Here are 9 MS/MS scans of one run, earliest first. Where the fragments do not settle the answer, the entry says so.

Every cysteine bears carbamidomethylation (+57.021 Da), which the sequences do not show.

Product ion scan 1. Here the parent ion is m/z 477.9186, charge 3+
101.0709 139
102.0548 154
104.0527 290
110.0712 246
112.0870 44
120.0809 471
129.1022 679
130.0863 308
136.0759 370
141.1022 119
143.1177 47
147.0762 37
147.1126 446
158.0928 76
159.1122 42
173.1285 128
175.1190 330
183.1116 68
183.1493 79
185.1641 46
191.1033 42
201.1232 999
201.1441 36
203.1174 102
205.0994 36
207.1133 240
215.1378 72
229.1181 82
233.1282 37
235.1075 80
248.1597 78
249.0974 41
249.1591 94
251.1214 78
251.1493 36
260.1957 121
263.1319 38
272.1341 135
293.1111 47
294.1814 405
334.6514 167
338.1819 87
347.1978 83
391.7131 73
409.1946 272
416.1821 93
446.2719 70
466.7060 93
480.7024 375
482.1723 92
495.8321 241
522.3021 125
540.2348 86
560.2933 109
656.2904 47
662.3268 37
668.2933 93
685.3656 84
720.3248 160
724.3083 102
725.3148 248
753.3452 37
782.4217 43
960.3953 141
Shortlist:
- RN[+0.9840]HMQYEIVIK, 0.90
Matched intensity: 42% | Protein: Inter-alpha-trypsin inhibitor heavy chain H1 (ITIH1, P19827) | Organism: Homo sapiens
Explained peaks:
- 101.0709: Imm-Q
- 102.0548: Imm-E
- 104.0527: Imm-M
- 110.0712: Imm-H
- 112.0870: Imm-R-NH3
- 129.1022: y1-H2O
- 130.0863: y1-NH3
- 136.0759: Imm-Y
- 147.1126: y1
- 205.0994: b3 2+
- 260.1957: y2
- 272.1341: b2
- 334.6514: b5 2+
- 409.1946: b3
- 416.1821: b6 2+
- 480.7024: b7 2+
- 540.2348: b4
- 668.2933: b5
- 960.3953: b7

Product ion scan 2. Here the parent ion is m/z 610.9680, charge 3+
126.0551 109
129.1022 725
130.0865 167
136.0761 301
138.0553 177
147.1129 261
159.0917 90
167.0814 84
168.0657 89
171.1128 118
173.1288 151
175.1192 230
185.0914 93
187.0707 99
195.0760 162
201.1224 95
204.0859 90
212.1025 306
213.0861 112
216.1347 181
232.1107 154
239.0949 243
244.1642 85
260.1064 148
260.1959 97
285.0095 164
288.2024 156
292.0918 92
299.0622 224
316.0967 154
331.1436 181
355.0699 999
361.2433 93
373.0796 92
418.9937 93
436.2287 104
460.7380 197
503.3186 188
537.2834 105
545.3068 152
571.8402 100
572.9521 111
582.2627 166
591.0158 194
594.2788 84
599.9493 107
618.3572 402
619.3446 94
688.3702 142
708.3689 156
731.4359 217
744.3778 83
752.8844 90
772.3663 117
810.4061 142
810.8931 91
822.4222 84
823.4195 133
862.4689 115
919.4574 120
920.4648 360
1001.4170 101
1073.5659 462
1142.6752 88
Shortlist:
- NPDESSKPNMIDAATLK, 0.99
Matched intensity: 35% | Protein: Fibrinogen gamma chain (FGG, P02679) | Organism: Homo sapiens | Termini: one end was not made by the enzyme
Explained peaks:
- 129.1022: y1-H2O
- 130.0865: y1-NH3
- 147.1129: y1
- 195.0760: b2-NH3
- 212.1025: b2
- 260.1959: y2
- 361.2433: y3
- 503.3186: y5
- 537.2834: y10 2+
- 572.9521: y16 3+
- 618.3572: y6
- 688.3702: y13 2+
- 731.4359: y7
- 744.3778: y14-NH3 2+
- 752.8844: y14 2+
- 810.4061: y15 2+
- 862.4689: y8
- 1073.5659: y10

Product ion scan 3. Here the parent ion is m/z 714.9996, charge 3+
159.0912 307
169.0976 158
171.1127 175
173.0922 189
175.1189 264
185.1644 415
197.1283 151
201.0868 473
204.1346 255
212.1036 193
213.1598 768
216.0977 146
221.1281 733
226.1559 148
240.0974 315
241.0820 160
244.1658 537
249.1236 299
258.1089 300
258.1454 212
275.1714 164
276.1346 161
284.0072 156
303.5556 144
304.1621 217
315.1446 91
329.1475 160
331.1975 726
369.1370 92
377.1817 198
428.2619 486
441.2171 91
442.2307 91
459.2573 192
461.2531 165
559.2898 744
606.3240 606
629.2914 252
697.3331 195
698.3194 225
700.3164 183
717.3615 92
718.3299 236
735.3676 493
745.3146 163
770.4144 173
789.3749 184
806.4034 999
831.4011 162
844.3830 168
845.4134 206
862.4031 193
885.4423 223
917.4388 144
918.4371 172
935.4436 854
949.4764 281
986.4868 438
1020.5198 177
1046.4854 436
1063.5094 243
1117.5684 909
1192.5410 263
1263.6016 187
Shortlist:
- TFQTESSVAEQEAEFQSPK, 0.99
Matched intensity: 49% | Protein: Inter-alpha-trypsin inhibitor heavy chain H4 (ITIH4, Q14624) | Organism: Homo sapiens | Termini: one end was not made by the enzyme
Explained peaks:
- 171.1127: int VA
- 173.0922: int AE-CO
- 201.0868: int AE
- 216.0977: int QS
- 221.1281: a2
- 226.1559: y2-H2O
- 240.0974: int EQ-H2O
- 244.1658: y2
- 249.1236: b2
- 258.1089: int EQ
- 258.1454: int SVA
- 276.1346: int FQ
- 329.1475: int AEQ
- 331.1975: y3
- 377.1817: b3
- 442.2307: y4-NH3
- 459.2573: y4
- 606.3240: y5
- 717.3615: y6-H2O
- 735.3676: y6
- 789.3749: y7-NH3
- 806.4034: y7
- 917.4388: y8-H2O
- 935.4436: y8
- 1046.4854: y9-NH3
- 1063.5094: y9
- 1192.5410: y10

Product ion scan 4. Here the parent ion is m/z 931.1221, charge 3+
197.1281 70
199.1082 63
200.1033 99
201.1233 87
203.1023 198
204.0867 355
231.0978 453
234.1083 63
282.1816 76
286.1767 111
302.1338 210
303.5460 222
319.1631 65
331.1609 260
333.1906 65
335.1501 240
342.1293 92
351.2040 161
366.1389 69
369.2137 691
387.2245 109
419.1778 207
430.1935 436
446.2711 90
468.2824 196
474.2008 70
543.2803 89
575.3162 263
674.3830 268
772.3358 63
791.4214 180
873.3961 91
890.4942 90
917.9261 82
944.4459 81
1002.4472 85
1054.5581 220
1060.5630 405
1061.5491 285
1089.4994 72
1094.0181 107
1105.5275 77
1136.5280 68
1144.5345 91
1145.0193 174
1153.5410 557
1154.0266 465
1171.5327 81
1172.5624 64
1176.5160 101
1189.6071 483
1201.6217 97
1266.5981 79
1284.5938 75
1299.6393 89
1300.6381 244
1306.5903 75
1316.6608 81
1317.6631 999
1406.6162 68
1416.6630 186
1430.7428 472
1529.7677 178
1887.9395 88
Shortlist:
- EYEMKLHTEAQIQEEGTVVELTGR as its M+1 isotope, 0.65
- EYEMKLHTEAQ[+0.9840]IQEEGTVVELTGR, 0.20
The extra dalton could be deamidation or an isotope peak.
Protein: Alpha-2-macroglobulin (A2M, P01023) | Organism: Homo sapiens
Explained peaks for the leading candidate:
- 302.1338: int TEA
- 333.1906: y3
- 387.2245: y7 2+
- 430.1935: int TEAQ
- 446.2711: y4
- 575.3162: y5
- 674.3830: y6
- 1060.5630: y10
- 1189.6071: y11
- 1299.6393: y12-H2O
- 1300.6381: y12-NH3
- 1317.6631: y12
- 1430.7428: y13

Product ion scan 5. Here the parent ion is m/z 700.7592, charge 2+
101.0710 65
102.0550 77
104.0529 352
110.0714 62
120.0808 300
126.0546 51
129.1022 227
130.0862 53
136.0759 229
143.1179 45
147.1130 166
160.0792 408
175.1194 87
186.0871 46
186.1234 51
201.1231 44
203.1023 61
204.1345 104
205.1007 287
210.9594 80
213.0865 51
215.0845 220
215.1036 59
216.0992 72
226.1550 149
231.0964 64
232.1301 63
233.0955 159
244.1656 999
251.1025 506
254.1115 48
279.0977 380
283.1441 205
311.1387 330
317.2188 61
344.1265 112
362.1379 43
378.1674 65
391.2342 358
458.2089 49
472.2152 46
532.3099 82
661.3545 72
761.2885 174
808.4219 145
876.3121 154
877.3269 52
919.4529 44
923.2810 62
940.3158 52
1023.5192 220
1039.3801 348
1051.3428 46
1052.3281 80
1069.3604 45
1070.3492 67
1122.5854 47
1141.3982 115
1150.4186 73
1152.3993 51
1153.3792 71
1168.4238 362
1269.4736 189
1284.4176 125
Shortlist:
- MTEYDCEFANV with a sodium ion in place of a proton (+21.982 Da); the site is not settled, 0.90
Protein: Dermatopontin (DPT, Q07507) | Organism: Homo sapiens
Explained peaks:
- 102.0550: Imm-E
- 104.0529: Imm-M
- 120.0808: Imm-F
- 136.0759: Imm-Y
- 205.1007: a2
- 215.0845: b2-H2O
- 215.1036: y2-NH3
- 232.1301: y2
- 233.0955: b2
- 344.1265: b3-H2O
- 362.1379: b3
- 761.2885: y6
- 876.3121: y7
- 1039.3801: y8
- 1150.4186: y9-H2O
- 1168.4238: y9
- 1269.4736: y10

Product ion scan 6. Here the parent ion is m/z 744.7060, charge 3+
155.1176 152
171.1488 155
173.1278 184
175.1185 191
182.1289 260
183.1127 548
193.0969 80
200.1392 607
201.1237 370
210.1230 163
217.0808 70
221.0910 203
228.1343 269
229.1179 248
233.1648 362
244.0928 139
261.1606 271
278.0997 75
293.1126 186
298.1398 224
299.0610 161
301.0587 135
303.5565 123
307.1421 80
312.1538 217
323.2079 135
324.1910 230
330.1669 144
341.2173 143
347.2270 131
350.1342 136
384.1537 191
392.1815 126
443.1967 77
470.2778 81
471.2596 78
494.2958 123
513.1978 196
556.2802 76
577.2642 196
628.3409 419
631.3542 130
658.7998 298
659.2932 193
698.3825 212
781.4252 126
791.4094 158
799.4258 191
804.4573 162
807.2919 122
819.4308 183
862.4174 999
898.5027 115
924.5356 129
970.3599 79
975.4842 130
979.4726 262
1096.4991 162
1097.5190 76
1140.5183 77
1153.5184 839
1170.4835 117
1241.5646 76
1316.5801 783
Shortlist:
- QVLFLDTVYGNCSTHFTVK as its M+3 isotope, 0.80
- QVLFLDTVYGN[+0.9840]CSTHFTVK as its M+2 isotope, 0.10
The extra dalton could be deamidation or an isotope peak.
Protein: Apolipoprotein B-100 (APOB, P04114) | Organism: Homo sapiens
Explained peaks for the leading candidate:
- 200.1392: a2
- 210.1230: b2-H2O
- 228.1343: b2
- 312.1538: int LDT-H2O
- 323.2079: b3-H2O
- 324.1910: b3-NH3
- 330.1669: int LDT
- 341.2173: b3
- 347.2270: y3
- 470.2778: b4-H2O
- 471.2596: b4-NH3
- 494.2958: y4
- 631.3542: y5
- 698.3825: b6-H2O
- 799.4258: b7-H2O
- 819.4308: y7
- 862.4174: y15-H2O 2+
- 898.5027: b8-H2O
- 979.4726: y8

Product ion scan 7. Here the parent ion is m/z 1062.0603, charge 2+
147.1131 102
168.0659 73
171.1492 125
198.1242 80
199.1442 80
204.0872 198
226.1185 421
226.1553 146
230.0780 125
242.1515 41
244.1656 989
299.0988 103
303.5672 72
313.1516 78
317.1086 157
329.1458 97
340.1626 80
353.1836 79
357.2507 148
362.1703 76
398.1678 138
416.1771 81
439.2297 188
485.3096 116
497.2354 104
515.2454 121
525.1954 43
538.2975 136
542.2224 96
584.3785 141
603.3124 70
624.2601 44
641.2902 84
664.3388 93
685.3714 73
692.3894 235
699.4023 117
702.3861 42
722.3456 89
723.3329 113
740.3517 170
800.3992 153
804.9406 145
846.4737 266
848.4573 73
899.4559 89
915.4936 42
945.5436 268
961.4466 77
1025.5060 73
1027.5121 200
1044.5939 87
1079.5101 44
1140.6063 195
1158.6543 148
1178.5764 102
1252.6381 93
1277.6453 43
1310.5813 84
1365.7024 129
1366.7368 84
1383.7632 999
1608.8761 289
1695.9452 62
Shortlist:
- VVN[+0.9840]NSPQPQNVVFDVQIPK, 0.60
- VVNN[+0.9840]SPQPQNVVFDVQIPK, 0.35
The fragments leave the site open.
Protein: Inter-alpha-trypsin inhibitor heavy chain H2 (ITIH2, P19823) | Organism: Homo sapiens
Explained peaks for the leading candidate:
- 147.1131: y1
- 171.1492: a2
- 198.1242: int PQ-CO
- 199.1442: b2
- 226.1185: int PQ
- 226.1553: y2-H2O
- 230.0780: int N[+0.9840]N
- 242.1515: int QI
- 244.1656: y2
- 299.0988: int N[+0.9840]NS-H2O
- 313.1516: int SPQ
- 317.1086: int N[+0.9840]NS
- 329.1458: int VN[+0.9840]N
- 340.1626: int PQN
- 357.2507: y3
- 362.1703: int VFD
- 416.1771: int VN[+0.9840]NS
- 439.2297: int PQNV
- 485.3096: y4
- 497.2354: b5-H2O
- 515.2454: b5
- 538.2975: int PQNVV
- 584.3785: y5
- 664.3388: int PQPQNV
- 685.3714: int PQNVVF
- 692.3894: y12 2+
- 699.4023: y6
- 722.3456: b7-H2O
- 723.3329: b7-NH3
- 740.3517: b7
- 804.9406: y14 2+
- 846.4737: y7
- 848.4573: y15 2+
- 945.5436: y8
- 1079.5101: b10
- 1158.6543: y10
- 1178.5764: b11
- 1277.6453: b12
- 1366.7368: y12-NH3
- 1383.7632: y12
- 1608.8761: y14

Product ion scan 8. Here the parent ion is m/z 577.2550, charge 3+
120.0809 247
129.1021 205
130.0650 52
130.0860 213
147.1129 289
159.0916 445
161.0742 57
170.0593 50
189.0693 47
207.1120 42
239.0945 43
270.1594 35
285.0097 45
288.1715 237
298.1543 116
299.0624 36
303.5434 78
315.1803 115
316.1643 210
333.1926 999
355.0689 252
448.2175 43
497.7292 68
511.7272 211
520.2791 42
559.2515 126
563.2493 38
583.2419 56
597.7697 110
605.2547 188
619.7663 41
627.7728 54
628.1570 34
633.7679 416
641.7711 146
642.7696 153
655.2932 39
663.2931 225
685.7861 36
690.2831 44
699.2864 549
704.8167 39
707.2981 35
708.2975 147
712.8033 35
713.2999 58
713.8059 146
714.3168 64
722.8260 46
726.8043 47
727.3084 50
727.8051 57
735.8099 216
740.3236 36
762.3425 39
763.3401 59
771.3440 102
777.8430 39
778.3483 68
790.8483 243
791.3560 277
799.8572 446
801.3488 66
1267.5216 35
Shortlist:
- MGPTELLIEMEDWK, carrying a calcium ion in place of two protons (+37.947 Da) at an undetermined site, 0.90
Protein: Fibrinogen beta chain (FGB, P02675) | Organism: Homo sapiens
Explained peaks:
- 129.1021: y1-H2O
- 130.0860: y1-NH3
- 147.1129: y1
- 159.0916: Imm-W
- 161.0742: a2
- 189.0693: b2
- 315.1803: y2-H2O
- 316.1643: y2-NH3
- 333.1926: y2
- 448.2175: y3
- 559.2515: y4-H2O
- 663.2931: y10-H2O 2+
- 690.2831: y5-H2O
- 708.2975: y5
- 713.8059: y11-H2O 2+
- 714.3168: y11-NH3 2+
- 722.8260: y11 2+
- 762.3425: y12-H2O 2+
- 771.3440: y12 2+
- 790.8483: y13-H2O 2+
- 791.3560: y13-NH3 2+
- 799.8572: y13 2+

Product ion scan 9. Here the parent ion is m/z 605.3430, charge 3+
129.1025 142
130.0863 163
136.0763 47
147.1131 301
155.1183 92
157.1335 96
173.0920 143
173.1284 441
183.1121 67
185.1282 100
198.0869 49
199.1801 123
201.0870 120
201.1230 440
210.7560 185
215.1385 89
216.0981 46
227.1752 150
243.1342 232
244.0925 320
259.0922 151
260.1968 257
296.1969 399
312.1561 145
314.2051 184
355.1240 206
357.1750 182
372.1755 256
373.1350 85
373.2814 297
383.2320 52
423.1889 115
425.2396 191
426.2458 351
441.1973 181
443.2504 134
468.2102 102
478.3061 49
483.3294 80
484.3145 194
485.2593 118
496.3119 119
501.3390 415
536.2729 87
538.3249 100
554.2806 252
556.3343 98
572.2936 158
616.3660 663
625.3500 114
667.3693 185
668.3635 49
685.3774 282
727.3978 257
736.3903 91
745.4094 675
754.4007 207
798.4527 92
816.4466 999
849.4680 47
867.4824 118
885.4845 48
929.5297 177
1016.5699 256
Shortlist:
- LSLLEELSLAEN[+0.9840]QLLK, 0.98
Matched intensity: 78% | Protein: Mimecan (OGN, P20774) | Organism: Homo sapiens
Explained peaks:
- 129.1025: y1-H2O
- 130.0863: y1-NH3
- 147.1131: y1
- 157.1335: int LA-CO
- 173.0920: int AE-CO
- 173.1284: a2
- 183.1121: b2-H2O
- 185.1282: int LA
- 199.1801: int LL-CO
- 201.0870: int AE
- 201.1230: b2
- 215.1385: int LE-CO
- 216.0981: int N[+0.9840]Q-CO
- 227.1752: int LL
- 243.1342: int LE
- 244.0925: int N[+0.9840]Q
- 259.0922: int EE
- 260.1968: y2
- 296.1969: b3-H2O
- 314.2051: b3
- 355.1240: int EN[+0.9840]Q-H2O
- 357.1750: int N[+0.9840]QL
- 372.1755: int LEE
- 373.1350: int EN[+0.9840]Q
- 373.2814: y3
- 443.2504: int SLLE
- 483.3294: y4-H2O
- 484.3145: y4-NH3
- 485.2593: int LLEE
- 501.3390: y4
- 538.3249: b5-H2O
- 556.3343: b5
- 616.3660: y5
- 667.3693: b6-H2O
- 685.3774: b6
- 727.3978: y6-H2O
- 745.4094: y6
- 816.4466: y7
- 867.4824: b8-H2O
- 885.4845: b8
- 929.5297: y8
- 1016.5699: y9

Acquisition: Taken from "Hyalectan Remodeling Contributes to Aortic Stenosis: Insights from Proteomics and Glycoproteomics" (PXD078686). Sample origin: Homo sapiens. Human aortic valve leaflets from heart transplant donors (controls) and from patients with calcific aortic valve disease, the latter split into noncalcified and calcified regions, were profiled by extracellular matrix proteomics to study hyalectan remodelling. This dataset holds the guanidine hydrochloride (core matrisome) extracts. Recorded for this sample: material: aortic valve leaflet; extract: 4 M guanidine hydrochloride extract (core matrisome), deglycosylated. Proteins were cut into peptides with trypsin. Peptides were fragmented with HCD and the spectra were recorded on Q Exactive HF.